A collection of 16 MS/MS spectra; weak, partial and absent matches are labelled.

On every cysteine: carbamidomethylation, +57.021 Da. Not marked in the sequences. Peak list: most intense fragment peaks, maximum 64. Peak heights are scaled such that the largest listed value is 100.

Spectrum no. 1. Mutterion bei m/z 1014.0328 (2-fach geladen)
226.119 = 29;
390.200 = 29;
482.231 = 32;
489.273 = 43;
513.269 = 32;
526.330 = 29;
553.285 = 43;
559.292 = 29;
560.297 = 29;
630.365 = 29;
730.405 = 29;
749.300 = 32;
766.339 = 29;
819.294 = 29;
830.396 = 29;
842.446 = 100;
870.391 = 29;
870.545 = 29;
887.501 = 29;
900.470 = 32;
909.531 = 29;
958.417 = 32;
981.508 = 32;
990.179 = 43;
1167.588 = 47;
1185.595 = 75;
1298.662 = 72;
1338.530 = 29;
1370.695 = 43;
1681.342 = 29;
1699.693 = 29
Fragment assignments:
390.200	y3 +QDK
489.273	y4 +V
560.297	y5 +A
842.446	y8 +GPQ
1298.662	y12
1185.595	b11
1167.588	b11-H2O
Peptide matches: {"VCTLALALEDVGPQAVQDK": "90%"}

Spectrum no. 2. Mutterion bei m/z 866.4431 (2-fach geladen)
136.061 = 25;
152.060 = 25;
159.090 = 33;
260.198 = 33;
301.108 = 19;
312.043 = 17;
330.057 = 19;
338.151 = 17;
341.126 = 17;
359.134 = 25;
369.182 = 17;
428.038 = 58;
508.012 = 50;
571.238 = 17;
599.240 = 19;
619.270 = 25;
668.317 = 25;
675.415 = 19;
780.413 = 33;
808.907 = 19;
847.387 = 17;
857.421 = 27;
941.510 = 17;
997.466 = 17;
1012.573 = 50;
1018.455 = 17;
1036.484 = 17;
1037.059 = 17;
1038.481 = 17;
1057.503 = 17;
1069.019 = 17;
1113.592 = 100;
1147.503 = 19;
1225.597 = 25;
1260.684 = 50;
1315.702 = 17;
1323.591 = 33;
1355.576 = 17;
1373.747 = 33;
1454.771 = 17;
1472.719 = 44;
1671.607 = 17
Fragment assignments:
260.198	y2 +LK
675.415	y6
941.510	y8 +EH
1113.592	y10 +TA
1373.747	y12 +LF
780.413	y13++ +W
359.134	b3 +DGW
341.126	b3-H2O
159.090	imm(W)
Peptide matches: {"DGWLFTAEHTQSVLK": "90%"}

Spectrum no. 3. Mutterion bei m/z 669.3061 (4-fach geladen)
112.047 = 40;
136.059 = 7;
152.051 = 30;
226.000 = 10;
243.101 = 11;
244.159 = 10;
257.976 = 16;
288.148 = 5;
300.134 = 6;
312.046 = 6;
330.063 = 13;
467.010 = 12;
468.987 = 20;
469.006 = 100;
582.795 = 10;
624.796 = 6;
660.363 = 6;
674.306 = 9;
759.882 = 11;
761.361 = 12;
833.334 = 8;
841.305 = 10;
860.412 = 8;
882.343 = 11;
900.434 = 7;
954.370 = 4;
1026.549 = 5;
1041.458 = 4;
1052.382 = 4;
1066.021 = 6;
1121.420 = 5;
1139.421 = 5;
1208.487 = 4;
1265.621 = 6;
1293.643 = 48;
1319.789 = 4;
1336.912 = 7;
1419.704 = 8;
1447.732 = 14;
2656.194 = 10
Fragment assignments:
674.306	y7
841.305	y8 +S[Phospho]
582.795	b10++
1293.643	b11 +E
1447.732	b13 +PG
759.882	b14++ +A
860.412	b16++ +SN
1052.382	y10-NH3
1139.421	y11-NH3
1419.704	a13
Peptide matches: {"RDVRPPAGWEEPGASNNS[Phospho]GDNGSPK": "60%", "RDVRPPAGWEEPGASNNSGDNGS[Phospho]PK": "30%"}
Positional isomers that this scan does not fully resolve.

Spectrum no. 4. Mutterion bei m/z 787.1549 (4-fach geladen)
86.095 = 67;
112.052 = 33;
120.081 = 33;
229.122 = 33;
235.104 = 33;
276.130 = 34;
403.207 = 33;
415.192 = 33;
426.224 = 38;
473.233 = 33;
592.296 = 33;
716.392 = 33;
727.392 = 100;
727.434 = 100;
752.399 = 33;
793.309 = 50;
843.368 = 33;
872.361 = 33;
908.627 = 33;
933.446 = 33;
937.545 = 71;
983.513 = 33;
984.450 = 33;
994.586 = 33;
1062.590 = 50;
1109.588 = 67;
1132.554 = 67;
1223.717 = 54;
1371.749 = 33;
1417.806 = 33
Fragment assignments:
937.545	y9
994.586	y10 +G
1109.588	y11 +D
793.309	b7
1132.554	b10 +IIL
716.392	y15-H2O++
86.095	imm(L/I)
120.081	imm(F)
Peptide matches: {"NGQYDNTIILFTSDNGAVIDGPLPLNGAQK": "60%"}

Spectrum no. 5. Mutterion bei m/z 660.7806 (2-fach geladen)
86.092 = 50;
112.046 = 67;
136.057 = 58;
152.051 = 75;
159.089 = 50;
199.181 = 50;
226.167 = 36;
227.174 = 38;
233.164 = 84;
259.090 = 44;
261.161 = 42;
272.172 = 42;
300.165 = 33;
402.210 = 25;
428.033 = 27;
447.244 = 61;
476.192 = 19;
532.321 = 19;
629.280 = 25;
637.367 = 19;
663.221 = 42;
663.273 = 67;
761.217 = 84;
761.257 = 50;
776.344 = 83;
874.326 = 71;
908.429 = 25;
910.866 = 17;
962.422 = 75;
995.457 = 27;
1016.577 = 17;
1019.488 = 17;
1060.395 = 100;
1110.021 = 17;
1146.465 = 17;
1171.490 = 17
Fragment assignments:
761.217	y6
874.326	y7 +I
1060.395	y8 +W
261.161	b2 +FL
447.244	b3 +W
776.344	y7-H3PO4
962.422	y8-H3PO4
233.164	a2
Peptide matches: {"FLWIGCSDS[Phospho]R": "55%", "FLWIGCS[Phospho]DSR": "35%"}
Positional isomers that this scan does not fully resolve.

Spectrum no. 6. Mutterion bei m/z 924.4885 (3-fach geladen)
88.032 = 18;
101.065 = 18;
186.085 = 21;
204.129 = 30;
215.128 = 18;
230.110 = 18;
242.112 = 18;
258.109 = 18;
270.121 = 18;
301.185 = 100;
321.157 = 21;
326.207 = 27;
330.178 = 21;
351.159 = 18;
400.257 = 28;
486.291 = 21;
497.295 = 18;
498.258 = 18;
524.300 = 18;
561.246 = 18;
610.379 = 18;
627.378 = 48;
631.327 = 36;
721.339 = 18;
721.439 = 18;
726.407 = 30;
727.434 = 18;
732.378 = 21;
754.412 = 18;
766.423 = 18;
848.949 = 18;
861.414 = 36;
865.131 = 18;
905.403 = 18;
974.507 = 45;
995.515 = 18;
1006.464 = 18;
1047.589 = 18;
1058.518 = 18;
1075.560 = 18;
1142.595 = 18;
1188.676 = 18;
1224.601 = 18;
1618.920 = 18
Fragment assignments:
301.185	y3 +PGK
400.257	y4 +V
631.327	y6 +AC
732.378	y7 +T
861.414	y8 +E
974.507	y9 +I
1075.560	y10 +T
726.407	b8
1142.595	b11 +WTE
1058.518	y10-NH3
995.515	b10-H2O
Peptide matches: {"VGQVTGLAWTEVGGDLLTIETACVPGK": "90%"}

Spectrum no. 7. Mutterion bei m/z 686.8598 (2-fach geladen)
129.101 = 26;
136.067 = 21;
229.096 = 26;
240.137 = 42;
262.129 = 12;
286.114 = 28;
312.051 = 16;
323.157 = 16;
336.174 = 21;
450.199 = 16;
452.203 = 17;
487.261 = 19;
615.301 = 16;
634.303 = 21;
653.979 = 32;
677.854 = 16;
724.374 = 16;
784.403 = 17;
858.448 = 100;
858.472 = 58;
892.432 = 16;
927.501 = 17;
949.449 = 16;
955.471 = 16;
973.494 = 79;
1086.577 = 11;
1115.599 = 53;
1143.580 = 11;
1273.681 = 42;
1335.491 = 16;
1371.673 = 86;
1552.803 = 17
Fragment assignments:
858.448	b7
955.471	b8 +P
129.101	y1-H2O
240.137	b2-H2O
677.854	precursor-H2O++
Peptide matches: {"KERSDEIPEAAK": "60%"}

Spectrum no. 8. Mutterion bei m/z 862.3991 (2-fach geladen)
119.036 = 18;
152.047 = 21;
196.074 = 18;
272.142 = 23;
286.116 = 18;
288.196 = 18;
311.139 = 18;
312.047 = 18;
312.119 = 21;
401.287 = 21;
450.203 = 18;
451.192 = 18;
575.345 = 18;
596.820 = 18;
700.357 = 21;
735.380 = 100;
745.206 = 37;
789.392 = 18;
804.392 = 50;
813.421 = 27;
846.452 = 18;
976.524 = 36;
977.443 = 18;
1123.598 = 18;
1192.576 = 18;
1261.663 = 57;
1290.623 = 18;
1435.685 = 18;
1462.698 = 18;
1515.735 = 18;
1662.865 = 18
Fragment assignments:
401.287	y3 +IIR
575.345	y5 +SS
735.380	y6 +C
976.524	y8 +LQ
1123.598	y9 +F
Peptide matches: {"ATSS[Phospho]SSFLQCSSIIR": "30%", "ATSSS[Phospho]SFLQCSSIIR": "20%", "ATSSSS[Phospho]FLQCSSIIR": "15%", "ATS[Phospho]SSSFLQCSSIIR": "10%"}
Positional isomers that this scan does not fully resolve.

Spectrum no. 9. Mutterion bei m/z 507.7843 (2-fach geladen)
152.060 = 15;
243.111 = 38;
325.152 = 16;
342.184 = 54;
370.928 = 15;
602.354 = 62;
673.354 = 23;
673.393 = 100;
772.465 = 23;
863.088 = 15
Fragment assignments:
602.354	y6
673.393	y7 +A
772.465	y8 +V
243.111	b3 +AGN
325.152	b4-NH3
Peptide matches: {"AGNVAADGVIK": "90%"}

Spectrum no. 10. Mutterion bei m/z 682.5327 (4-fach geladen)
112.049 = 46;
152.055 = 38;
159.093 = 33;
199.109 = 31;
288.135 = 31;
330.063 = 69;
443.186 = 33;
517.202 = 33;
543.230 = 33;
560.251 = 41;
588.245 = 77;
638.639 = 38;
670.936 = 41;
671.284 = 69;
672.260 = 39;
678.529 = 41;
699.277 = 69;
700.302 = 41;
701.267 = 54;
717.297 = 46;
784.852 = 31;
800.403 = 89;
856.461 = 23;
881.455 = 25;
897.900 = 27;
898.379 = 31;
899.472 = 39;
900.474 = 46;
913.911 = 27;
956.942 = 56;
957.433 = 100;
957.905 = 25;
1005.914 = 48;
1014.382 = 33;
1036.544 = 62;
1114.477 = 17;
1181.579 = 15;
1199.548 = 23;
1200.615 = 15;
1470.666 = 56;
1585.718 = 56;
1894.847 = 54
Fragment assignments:
800.403	y7
899.472	y8 +V
1036.544	y9 +H
1005.914	y17++
670.936	y17+++
288.135	b2 +WT
517.202	b4 +DN
588.245	b5 +A
717.297	b6 +E
881.455	y8-H2O
1181.579	y10-H2O
1470.666	y13-H3PO4
1585.718	y14-H3PO4
956.942	y17-H3PO4++
699.277	b6-H2O
560.251	a5
199.109	internal PT
159.093	imm(W)
Peptide matches: {"WTDNAEPTEDSS[Phospho]DYHVTTSQHAR": "50%", "WTDNAEPTEDS[Phospho]SDYHVTTSQHAR": "30%"}
Positional isomers that this scan does not fully resolve.

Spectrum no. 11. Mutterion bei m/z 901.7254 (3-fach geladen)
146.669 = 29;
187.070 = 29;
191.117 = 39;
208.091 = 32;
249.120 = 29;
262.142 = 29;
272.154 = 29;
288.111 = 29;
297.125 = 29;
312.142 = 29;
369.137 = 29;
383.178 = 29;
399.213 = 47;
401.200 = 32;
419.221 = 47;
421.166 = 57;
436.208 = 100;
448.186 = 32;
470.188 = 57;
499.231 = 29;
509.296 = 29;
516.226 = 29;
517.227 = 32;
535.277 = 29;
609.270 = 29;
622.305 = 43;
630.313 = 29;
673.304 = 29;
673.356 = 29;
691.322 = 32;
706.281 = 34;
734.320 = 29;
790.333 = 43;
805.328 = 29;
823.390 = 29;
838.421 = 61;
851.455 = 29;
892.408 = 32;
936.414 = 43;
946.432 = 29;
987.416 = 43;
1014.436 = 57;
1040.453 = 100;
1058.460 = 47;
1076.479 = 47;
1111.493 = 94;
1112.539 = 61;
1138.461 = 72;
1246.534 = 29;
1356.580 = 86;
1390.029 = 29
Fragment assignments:
262.142	y2 +DK
436.208	y4 +SS
535.277	y5 +V
622.305	y6 +S
517.227	b5
630.313	b6 +L
691.322	y7-H3PO4
1040.453	y10-H3PO4
1111.493	y11-H3PO4
987.416	b9-H2O
1058.460	b10-H2O
Peptide matches: {"ASTQELEDMASALFASDFS[Phospho]SVSSDK": "70%", "ASTQELEDMASALFAS[Phospho]DFSSVSSDK": "15%"}
Positional isomers that this scan does not fully resolve.

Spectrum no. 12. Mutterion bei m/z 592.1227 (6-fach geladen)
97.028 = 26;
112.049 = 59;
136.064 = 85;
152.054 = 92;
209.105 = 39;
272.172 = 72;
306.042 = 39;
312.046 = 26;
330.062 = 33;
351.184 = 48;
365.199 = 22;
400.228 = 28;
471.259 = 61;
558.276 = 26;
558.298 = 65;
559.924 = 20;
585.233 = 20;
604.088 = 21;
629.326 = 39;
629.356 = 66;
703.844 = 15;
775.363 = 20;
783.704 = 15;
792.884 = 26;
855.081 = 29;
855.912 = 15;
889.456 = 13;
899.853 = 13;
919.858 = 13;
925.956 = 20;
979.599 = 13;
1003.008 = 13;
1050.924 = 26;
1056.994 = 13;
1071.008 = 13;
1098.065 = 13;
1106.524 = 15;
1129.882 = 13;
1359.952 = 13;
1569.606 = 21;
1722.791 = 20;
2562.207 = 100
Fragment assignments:
272.172	y2 +PR
400.228	y3 +Q
471.259	y4 +A
558.298	y5 +S
629.326	y6 +A
889.456	y8 +PY
351.184	b3 +VNH
2562.207	b23
775.363	y7-NH3
Peptide matches: {"VNHAPANAQEHEAARPSPQHQYQPPYASAQPR": "90%"}

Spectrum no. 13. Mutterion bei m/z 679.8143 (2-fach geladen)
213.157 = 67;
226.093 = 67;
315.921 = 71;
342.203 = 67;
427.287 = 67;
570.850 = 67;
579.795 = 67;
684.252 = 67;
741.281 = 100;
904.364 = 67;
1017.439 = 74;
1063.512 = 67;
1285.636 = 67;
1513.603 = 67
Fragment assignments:
684.252	y6
741.281	y7 +G
1017.439	y9 +IY
213.157	b2 +IV
342.203	b3 +E
Peptide matches: {"IVEIYGPES[Phospho]SGK": "45%", "IVEIYGPESS[Phospho]GK": "45%"}
Positional isomers that this scan does not fully resolve.

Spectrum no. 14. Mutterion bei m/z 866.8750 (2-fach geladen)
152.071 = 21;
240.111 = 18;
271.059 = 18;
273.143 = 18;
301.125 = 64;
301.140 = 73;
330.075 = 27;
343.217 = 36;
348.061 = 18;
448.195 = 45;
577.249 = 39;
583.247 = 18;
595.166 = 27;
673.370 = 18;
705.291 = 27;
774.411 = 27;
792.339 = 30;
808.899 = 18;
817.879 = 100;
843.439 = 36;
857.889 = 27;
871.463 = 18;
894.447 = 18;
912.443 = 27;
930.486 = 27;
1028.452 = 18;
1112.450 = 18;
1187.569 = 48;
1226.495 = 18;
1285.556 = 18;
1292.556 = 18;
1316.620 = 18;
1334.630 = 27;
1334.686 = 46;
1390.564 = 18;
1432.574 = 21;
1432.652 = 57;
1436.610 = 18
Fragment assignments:
343.217	y3 +PAR
673.370	y6 +TTQ
774.411	y7 +T
1028.452	y9 +SS[Phospho]
1285.556	y11 +EQ
1432.652	y12 +F
301.125	b2 +YH
448.195	b3 +F
577.249	b4 +E
705.291	b5 +Q
792.339	b6 +S
1390.564	b11
843.439	y8-H3PO4
930.486	y9-H3PO4
1187.569	y11-H3PO4
1334.630	y12-H3PO4
1292.556	b11-H3PO4
817.879	precursor-H3PO4++
857.889	precursor-H2O++
Peptide matches: {"YHFEQSS[Phospho]TTTQPAR": "70%", "YHFEQSST[Phospho]TTQPAR": "25%"}
Positional isomers that this scan does not fully resolve.

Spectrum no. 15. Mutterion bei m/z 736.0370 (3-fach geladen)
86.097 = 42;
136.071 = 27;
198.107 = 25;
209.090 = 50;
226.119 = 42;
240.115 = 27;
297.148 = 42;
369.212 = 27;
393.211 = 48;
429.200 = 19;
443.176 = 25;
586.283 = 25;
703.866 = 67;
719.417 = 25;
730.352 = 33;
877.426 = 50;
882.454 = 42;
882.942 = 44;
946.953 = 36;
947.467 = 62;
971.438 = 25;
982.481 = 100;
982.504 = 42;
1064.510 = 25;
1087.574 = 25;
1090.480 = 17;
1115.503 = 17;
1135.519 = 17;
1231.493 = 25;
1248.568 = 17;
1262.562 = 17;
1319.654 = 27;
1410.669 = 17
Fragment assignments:
1087.574	y9
703.866	y11++ +YR
882.454	y14++ +LDE
946.953	y15++ +E
982.481	y16++ +A
1248.568	b10
226.119	b2-NH3
730.352	precursor-NH3+++
429.200	internal AELD
86.097	imm(L/I)
Peptide matches: {"NKAELDEYREELVSHFAR": "90%"}

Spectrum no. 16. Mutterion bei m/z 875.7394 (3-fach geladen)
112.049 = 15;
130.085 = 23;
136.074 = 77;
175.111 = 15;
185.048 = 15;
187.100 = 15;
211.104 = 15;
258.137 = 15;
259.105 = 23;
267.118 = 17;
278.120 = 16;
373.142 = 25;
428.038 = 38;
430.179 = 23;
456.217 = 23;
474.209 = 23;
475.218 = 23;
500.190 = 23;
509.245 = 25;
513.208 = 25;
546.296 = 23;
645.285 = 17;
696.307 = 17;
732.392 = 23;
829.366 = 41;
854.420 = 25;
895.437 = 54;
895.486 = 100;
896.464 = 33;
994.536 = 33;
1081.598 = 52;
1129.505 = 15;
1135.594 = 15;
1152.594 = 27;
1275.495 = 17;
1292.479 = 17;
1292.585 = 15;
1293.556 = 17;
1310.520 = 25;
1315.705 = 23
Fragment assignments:
546.296	y5
732.392	y7 +SV
895.437	y8 +Y
994.536	y9 +V
1152.594	y11 +AS
259.105	b2 +[Gln->pyro-Glu]-QF
1310.520	b12
130.085	y1-NH3
513.208	b5-H2O
136.074	imm(Y)
Peptide matches: {"[Gln->pyro-Glu]-QFNTGSQTADNYYASVYSVDQGVK": "90%"}

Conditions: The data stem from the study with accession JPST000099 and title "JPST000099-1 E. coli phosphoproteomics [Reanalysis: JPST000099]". Sampled organism(s): Escherichia coli. Enzyme: trypsin. MS used: TripleTOF 5600.